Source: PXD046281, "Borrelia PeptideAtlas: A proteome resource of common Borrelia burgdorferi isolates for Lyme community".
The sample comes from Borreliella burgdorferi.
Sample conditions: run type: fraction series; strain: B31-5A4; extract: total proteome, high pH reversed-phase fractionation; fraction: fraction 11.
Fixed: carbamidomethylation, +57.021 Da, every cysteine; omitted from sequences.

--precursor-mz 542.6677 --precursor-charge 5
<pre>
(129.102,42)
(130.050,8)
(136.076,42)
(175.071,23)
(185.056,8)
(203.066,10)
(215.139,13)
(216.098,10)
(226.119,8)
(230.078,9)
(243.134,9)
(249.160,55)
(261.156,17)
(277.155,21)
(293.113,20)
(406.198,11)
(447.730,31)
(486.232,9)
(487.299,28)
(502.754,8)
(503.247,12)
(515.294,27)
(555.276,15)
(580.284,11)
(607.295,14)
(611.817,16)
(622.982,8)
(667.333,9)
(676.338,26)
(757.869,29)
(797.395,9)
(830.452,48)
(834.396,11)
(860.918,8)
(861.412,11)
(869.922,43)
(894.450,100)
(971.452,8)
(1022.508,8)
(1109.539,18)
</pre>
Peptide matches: unknown